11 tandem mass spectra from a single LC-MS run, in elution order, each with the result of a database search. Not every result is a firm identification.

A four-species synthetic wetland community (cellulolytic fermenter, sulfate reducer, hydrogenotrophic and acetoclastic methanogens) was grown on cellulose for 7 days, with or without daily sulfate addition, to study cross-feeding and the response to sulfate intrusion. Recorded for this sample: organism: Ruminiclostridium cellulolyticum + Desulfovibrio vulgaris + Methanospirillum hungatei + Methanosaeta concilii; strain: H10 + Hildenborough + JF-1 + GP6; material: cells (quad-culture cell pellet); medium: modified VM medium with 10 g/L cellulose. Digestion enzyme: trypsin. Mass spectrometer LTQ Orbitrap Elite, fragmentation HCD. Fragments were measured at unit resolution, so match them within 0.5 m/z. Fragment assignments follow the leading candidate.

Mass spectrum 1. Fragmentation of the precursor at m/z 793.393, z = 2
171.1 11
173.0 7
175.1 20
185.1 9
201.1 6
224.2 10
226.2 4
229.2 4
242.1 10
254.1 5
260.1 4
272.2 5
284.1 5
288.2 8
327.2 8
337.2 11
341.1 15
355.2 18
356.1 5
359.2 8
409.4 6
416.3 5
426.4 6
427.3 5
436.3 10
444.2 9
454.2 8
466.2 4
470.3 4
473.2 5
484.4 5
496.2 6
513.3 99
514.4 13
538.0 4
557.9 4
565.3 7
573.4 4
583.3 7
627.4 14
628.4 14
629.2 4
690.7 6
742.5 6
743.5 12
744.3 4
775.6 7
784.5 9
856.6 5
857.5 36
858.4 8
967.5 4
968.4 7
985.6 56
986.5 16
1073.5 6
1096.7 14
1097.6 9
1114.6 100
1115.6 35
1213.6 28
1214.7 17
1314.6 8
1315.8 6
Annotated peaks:
y1 +R: 175.1
y2 +I: 288.2
y3 +Q: 416.3
y4 +P: 513.3
y5 +N[+0.9840]: 628.4
y6 +D: 743.5
y7 +N: 857.5
y8 +Q: 985.6
y9 +E: 1114.6
y9(2+): 557.9
y10 +V: 1213.6
y11 +T: 1314.6
b2 +IG: 171.1
b3 +T: 272.2
b10: 1073.5
y8-H2O: 967.5
y8-NH3: 968.4
b3-H2O: 254.1
b4-H2O: 355.2
b5-H2O: 454.2
b6-H2O: 583.3
a5: 444.2
a6: 573.4
parent-H2O(2+): 784.5
b4-H2O iso1: 356.1
y4 iso1: 514.4
y5 iso1: 629.2
y6 iso1: 744.3
y7 iso1: 858.4
y8 iso1: 986.5
y9 iso1: 1115.6
y10 iso1: 1214.7
y11 iso1: 1315.8
Candidates, best first:
1) IGTTVEQNDN[+0.9840]PQIR	0.70
2) IGTTVEQN[+0.9840]DNPQIR	0.20
3) IGTTVEQ[+0.9840]NDNPQIR	0.05
Source protein: Large ribosomal subunit protein uL30 (rpmD, B8I7Z7); Protein positions: 31-44

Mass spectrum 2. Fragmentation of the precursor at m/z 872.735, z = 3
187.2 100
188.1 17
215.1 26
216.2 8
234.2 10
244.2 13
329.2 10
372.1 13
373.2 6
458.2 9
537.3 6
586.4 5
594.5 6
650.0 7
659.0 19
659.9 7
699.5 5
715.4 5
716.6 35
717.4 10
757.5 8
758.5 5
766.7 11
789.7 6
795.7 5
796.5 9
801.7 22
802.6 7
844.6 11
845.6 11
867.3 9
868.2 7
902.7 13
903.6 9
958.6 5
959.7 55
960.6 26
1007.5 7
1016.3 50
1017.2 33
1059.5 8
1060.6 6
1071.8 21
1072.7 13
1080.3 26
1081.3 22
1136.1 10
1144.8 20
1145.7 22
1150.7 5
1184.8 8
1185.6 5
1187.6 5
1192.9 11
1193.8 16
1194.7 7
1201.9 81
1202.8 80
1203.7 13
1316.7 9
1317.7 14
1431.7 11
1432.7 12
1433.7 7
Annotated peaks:
y2 +SK: 234.2
y5 +SSE: 537.3
y9: 958.6
y10 +T: 1059.5
y11 +K: 1187.6
y11(2+): 594.5
y12 +E: 1316.7
y12(2+): 659.0
y13 +N[+0.9840]: 1431.7
y13(2+): 716.6
y17(2+): 902.7
y18(2+) +N: 959.7
y19(2+) +L: 1016.3
y20(2+) +Q: 1080.3
y21(2+) +E: 1144.8
y22(2+) +N: 1201.9
b2 +TI: 215.1
b3 +N: 329.2
b4 +E: 458.2
b5 +Q: 586.4
b6 +L: 699.5
b13(2+): 715.4
y12-H2O(2+): 650.0
a2: 187.2
y15(2+) or y22(3+): 801.7
y16(2+) or y8: 844.6
y10 iso1: 1060.6
y13 iso1: 1432.7
Candidates, best first:
1) TINEQLNDSAVN[+0.9840]EKTNSGYSSESK	0.95
Modified residues: deamidation on N12; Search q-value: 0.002; Source protein: Uncharacterized protein (Ccel_0835, B8I8H9); Protein positions: 83-106

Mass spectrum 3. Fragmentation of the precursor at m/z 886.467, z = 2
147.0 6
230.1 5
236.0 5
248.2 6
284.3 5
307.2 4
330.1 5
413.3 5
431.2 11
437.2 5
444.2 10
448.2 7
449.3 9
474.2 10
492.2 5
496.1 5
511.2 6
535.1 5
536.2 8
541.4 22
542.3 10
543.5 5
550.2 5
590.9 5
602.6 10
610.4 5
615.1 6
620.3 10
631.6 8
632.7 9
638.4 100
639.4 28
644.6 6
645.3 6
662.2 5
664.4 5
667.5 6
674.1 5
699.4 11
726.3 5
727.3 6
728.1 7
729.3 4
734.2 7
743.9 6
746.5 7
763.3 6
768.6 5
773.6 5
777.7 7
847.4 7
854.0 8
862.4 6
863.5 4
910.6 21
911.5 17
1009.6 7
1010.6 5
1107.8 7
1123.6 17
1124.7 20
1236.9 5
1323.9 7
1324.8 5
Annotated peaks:
y1 +K: 147.0
y2 +T: 248.2
y4 +PV: 444.2
y5 +P: 541.4
y6 +P: 638.4
y9 +GSQ: 910.6
y10 +V: 1009.6
y11 +N: 1123.6
y12 +I: 1236.9
y13 +S: 1323.9
b4: 449.3
b5 +S: 536.2
b7 +IN: 763.3
b8 +V: 862.4
y2-H2O: 230.1
b3-H2O: 284.3
b4-H2O: 431.2
b7-NH3: 746.5
y5 iso1: 542.3
y6 iso1: 639.4
y10 iso1: 1010.6
y13 iso1: 1324.8
Candidates, best first:
1) VTTM[+15.9949]SINVGSQPPPVTK	0.99
Modified residues: oxidation on M4; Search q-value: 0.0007; Source protein: Endo-1,4-beta-xylanase (Ccel_0750, B8I7X1); Protein positions: 220-236; Termini: one end was not made by the enzyme

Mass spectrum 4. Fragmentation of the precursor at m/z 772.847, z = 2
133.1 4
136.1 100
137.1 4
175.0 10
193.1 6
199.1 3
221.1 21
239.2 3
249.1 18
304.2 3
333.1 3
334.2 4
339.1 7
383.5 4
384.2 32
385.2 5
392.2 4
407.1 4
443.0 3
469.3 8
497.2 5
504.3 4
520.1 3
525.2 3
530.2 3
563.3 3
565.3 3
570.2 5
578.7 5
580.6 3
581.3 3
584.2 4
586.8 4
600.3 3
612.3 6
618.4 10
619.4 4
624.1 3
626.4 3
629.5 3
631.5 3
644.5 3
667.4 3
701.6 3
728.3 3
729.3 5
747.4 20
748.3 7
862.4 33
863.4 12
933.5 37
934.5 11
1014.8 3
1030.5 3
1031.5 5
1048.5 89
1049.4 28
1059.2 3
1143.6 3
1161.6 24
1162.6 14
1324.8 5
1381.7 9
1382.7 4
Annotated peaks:
y1 +R: 175.0
y2 +E: 304.2
y4 +SL: 504.3
y5 +N: 618.4
y6 +E: 747.4
y7 +N[+0.9840]: 862.4
y8 +A: 933.5
y9 +D: 1048.5
y10 +I: 1161.6
y10(2+): 581.3
y12 +GY: 1381.7
b2 +YG: 221.1
b3 +Y: 384.2
b4 +I: 497.2
b5 +D: 612.3
y5-H2O: 600.3
y6-H2O: 729.3
y9-H2O: 1030.5
y9-NH3: 1031.5
y10-H2O: 1143.6
a2: 193.1
a4: 469.3
a5: 584.2
b3 iso1: 385.2
y5 iso1: 619.4
y6 iso1: 748.3
y7 iso1: 863.4
y8 iso1: 934.5
y9 iso1: 1049.4
y10 iso1: 1162.6
y12 iso1: 1382.7
Candidates, best first:
1) YGYIDAN[+0.9840]ENSLER	0.95
Modified residues: deamidation on N7; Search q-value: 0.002; Source protein: cellulase (Ccel_2442, B8I606); Protein positions: 509-521

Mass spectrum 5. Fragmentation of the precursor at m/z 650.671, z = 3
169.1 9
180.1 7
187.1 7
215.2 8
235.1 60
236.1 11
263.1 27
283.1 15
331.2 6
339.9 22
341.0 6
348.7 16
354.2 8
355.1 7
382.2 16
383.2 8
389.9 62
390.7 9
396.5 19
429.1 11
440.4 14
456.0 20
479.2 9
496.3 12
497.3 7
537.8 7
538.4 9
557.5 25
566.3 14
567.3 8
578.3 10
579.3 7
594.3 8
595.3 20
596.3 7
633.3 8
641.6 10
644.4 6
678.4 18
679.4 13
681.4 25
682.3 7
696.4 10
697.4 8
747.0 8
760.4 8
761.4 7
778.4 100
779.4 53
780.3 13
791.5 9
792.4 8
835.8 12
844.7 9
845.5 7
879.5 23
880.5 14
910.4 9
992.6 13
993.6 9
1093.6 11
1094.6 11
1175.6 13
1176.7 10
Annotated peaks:
y5: 566.3
y6 +N[+0.9840]: 681.4
y7 +P: 778.4
y7(2+): 389.9
y8 +T: 879.5
y8(2+): 440.4
y9 +L: 992.6
y10 +T: 1093.6
y16(2+): 844.7
b2 +YV: 263.1
b6: 644.4
y10-H2O(2+): 538.4
y11-NH3: 1175.6
a2: 235.1
y14(2+) or y7-H2O: 760.4
y6 iso1: 682.3
y7 iso1: 779.4
y8 iso1: 880.5
y9 iso1: 993.6
y11-NH3 iso1: 1176.7
Candidates, best first:
1) YVPANVNVTLTPN[+0.9840]GNTFK	0.75
2) YVPANVNVTLTPNGN[+0.9840]TFK	0.10
Source protein: Cellulosome anchoring protein cohesin region (Ccel_0728, B8I7V0); Protein positions: 1329-1346

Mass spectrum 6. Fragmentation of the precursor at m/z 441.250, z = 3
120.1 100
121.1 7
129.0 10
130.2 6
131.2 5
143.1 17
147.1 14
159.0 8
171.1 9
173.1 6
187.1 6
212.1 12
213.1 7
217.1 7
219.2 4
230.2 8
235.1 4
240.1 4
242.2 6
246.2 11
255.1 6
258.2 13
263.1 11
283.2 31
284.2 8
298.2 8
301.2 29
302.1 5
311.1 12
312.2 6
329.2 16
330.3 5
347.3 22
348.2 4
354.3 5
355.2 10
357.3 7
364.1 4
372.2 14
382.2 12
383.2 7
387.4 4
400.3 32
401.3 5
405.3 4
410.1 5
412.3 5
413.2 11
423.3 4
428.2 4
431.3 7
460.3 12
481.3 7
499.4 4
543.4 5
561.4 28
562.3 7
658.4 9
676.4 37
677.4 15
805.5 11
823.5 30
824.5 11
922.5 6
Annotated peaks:
y1 +K: 147.1
y2 +V: 246.2
y3 +T: 347.3
y4 +L: 460.3
y5 +T: 561.4
y6 +D: 676.4
y7 +F: 823.5
y7(2+): 412.3
y8 +V: 922.5
b2 +AA: 143.1
b3 +S: 230.2
b4 +A: 301.2
b5 +V: 400.3
b6 +V: 499.4
y1-H2O: 129.0
y3-H2O: 329.2
y5-H2O: 543.4
y7-H2O: 805.5
b3-H2O: 212.1
b4-H2O: 283.2
b5-H2O: 382.2
b6-H2O: 481.3
a5 or b8-H2O(2+): 372.2
imm F: 120.1
b5 iso1: 401.3
y5 iso1: 562.3
y6 iso1: 677.4
y7 iso1: 824.5
Candidates, best first:
1) AASAVVFDTLTVK	0.99
Modified residues: none; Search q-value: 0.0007; Source protein: SLH domain-containing protein (Ccel_3398, B8I1Q1); Protein positions: 181-193; Termini: one end was not made by the enzyme

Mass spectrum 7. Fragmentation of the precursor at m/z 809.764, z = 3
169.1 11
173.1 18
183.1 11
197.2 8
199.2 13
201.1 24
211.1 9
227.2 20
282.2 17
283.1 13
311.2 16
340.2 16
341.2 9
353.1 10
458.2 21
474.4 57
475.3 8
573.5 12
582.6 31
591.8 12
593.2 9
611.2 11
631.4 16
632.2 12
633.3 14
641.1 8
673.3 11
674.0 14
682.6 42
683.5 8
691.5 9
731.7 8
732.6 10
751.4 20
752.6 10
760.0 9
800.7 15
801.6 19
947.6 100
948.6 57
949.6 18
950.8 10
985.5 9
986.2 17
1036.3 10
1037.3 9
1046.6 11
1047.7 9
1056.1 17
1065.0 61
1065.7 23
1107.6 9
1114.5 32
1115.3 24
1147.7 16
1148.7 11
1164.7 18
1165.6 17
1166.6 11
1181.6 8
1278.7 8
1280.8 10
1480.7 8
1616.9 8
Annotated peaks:
y7: 751.4
y9 +PV: 947.6
y9(2+): 474.4
y10 +V: 1046.6
y11 +T: 1147.7
y16: 1616.9
y20(2+): 985.5
y21(2+) +T: 1036.3
y22(2+) +G: 1065.0
y23(2+) +V: 1114.5
y24(2+) +T: 1164.7
b2 +VT: 201.1
b5 +VGT: 458.2
b13: 1181.6
b14 +V: 1280.8
b14(2+): 641.1
b15(2+) +T: 691.5
b16 +V: 1480.7
y6-NH3: 633.3
b2-H2O: 183.1
b3-H2O: 282.2
b15-H2O(2+): 682.6
a2: 173.1
y17(3+) or b13-H2O(2+): 582.6
y7 iso1: 752.6
y9 iso1: 948.6
y10 iso1: 1047.7
y11 iso1: 1148.7
Candidates, best first:
1) VTVGTAN[-17.0265]GKPGDTVTVPVTFADVAK	0.70

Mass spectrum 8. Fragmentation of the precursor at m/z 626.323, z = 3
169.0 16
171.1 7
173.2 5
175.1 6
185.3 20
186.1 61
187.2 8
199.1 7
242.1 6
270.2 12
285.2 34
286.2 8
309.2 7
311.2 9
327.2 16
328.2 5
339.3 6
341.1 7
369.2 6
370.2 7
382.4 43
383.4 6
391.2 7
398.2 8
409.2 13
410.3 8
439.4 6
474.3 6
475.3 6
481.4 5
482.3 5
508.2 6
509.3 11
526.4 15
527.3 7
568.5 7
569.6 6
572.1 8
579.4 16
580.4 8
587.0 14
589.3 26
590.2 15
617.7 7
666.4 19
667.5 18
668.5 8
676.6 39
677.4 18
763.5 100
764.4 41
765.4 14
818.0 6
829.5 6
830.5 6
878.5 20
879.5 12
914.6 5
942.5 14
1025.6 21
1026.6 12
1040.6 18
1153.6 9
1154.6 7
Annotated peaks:
y1 +R: 175.1
y3 +AY: 409.2
y5 +GI: 579.4
y6 +S: 666.4
y7 +P: 763.5
y7(2+): 382.4
y8 +N[+0.9840]: 878.5
y9 +F: 1025.6
y10 +Q: 1153.6
y12(2+) +PT: 676.6
b2 +GQ: 186.1
b3 +V: 285.2
b4 +L: 398.2
b6 +GA: 526.4
y10-H2O(2+): 568.5
b6-NH3: 509.3
b6 iso1: 527.3
y5 iso1: 580.4
y7 iso1: 764.4
y8 iso1: 879.5
y9 iso1: 1026.6
y10 iso1: 1154.6
Candidates, best first:
1) GQVLGAPTQFN[+0.9840]PSGIAYR	0.95
Modified residues: deamidation on N11; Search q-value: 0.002; Source protein: Extracellular solute-binding protein family 1 (Ccel_2112, B8I424); Protein positions: 162-179

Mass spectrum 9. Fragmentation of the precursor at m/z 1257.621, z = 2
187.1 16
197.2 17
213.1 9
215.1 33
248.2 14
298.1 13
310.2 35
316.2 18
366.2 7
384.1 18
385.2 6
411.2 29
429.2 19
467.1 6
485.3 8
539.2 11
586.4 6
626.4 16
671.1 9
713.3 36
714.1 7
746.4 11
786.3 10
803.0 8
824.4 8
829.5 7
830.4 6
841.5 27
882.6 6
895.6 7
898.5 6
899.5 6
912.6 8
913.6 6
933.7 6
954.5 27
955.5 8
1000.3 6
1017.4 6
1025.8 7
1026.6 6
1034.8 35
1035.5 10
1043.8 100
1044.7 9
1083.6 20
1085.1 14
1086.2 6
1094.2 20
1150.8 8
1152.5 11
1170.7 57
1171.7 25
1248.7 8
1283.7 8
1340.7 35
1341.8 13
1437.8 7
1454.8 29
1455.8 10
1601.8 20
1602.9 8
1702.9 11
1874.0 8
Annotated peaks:
y2 +TK: 248.2
y4 +QY: 539.2
y5 +S: 626.4
y6 +S: 713.3
y7 +Q: 841.5
y8 +L: 954.5
y9 +E: 1083.6
y10 +S: 1170.7
y11 +I: 1283.7
y12 +G: 1340.7
y12(2+): 671.1
y13 +N: 1454.8
y14 +F: 1601.8
y15 +T: 1702.9
y17 +GN: 1874.0
y19(2+) +PN[+0.9840]: 1043.8
y20(2+) +T: 1094.2
y21(2+) +L: 1150.8
b2 +IT: 215.1
b4 +LT: 429.2
b9: 913.6
y7-NH3: 824.4
y13-NH3: 1437.8
y20-H2O(2+): 1085.1
b2-H2O: 197.2
b3-H2O: 310.2
b9-H2O: 895.6
a2: 187.1
y3 or b4-H2O: 411.2
parent-H2O(2+): 1248.7
y8 iso1: 955.5
y10 iso1: 1171.7
y12 iso1: 1341.8
y13 iso1: 1455.8
y14 iso1: 1602.9
Candidates, best first:
1) ITLTPN[+0.9840]GNTFNGISELQSSQYTK	0.90
Modified residues: deamidation on N6; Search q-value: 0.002; Source protein: Cellulosome anchoring protein cohesin region (Ccel_0728, B8I7V0); Protein positions: 216-238

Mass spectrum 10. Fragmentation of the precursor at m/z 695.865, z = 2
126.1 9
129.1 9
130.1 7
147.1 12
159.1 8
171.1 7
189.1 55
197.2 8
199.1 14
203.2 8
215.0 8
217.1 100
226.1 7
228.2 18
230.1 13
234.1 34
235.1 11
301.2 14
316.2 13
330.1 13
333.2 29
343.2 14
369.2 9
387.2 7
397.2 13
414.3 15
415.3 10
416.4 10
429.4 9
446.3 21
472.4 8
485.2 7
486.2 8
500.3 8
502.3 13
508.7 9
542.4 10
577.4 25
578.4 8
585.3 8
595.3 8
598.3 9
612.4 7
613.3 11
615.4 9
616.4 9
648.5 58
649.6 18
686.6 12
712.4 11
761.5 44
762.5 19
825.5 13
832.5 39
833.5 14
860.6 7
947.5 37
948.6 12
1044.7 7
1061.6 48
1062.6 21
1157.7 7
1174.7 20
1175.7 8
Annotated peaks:
y1 +K: 147.1
y2 +S: 234.1
y3 +V: 333.2
y4 +L: 446.3
y5 +M: 577.4
y6 +A: 648.5
y7 +I: 761.5
y8 +A: 832.5
y9 +N[+0.9840]: 947.5
y10 +N: 1061.6
y11 +L: 1174.7
b2 +SE: 217.1
b3 +L: 330.1
y1-H2O: 129.1
y3-NH3: 316.2
y10-NH3: 1044.7
b2-H2O: 199.1
b5-NH3: 542.4
b6-H2O: 612.4
b6-NH3: 613.3
a2: 189.1
y5 iso1: 578.4
y6 iso1: 649.6
y7 iso1: 762.5
y8 iso1: 833.5
y9 iso1: 948.6
y10 iso1: 1062.6
y11 iso1: 1175.7
Candidates, best first:
1) SELNN[+0.9840]AIAMLVSK	0.90
2) SELN[+0.9840]NAIAMLVSK	0.05
Modified residues: deamidation on N5; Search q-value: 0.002; Source protein: cellulase (Ccel_0428, B8I5Z4); Protein positions: 757-769

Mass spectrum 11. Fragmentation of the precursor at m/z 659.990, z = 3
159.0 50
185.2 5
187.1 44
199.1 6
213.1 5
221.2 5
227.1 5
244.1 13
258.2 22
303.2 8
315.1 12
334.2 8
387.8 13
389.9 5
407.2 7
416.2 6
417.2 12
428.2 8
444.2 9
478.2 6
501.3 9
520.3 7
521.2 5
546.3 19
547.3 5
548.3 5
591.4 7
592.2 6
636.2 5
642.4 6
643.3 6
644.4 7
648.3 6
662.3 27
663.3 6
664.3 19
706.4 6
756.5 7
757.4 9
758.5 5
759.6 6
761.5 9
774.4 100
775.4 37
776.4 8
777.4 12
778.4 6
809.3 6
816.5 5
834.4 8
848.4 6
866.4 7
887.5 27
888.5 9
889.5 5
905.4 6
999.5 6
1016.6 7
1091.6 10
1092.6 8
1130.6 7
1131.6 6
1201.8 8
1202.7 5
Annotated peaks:
y3 +GVK: 303.2
y4 +N: 417.2
y5 +E: 546.3
y7 +LN[+0.9840]: 774.4
y7(2+): 387.8
y8 +I: 887.5
y10 +DQ: 1130.6
y11 +A: 1201.8
b2 +DA: 187.1
b3 +A: 258.2
b4 +W: 444.2
b5 +G: 501.3
b6 +Y: 664.3
b7 +I: 777.4
b8 +A: 848.4
b10 +DQ: 1091.6
y6-NH3: 644.4
y7-NH3: 757.4
a4: 416.2
imm W: 159.0
y5 iso1: 547.3
y7-NH3 iso1: 758.5
y7 iso1: 775.4
b7 iso1: 778.4
y8 iso1: 888.5
b10 iso1: 1092.6
y10 iso1: 1131.6
y11 iso1: 1202.7
Candidates, best first:
1) DAAWGYIADQILN[+0.9840]ENGVK	0.65
2) DAAWGYIADQILNEN[+0.9840]GVK	0.25
Source protein: Extracellular solute-binding protein family 1 (Ccel_2112, B8I424); Protein positions: 339-356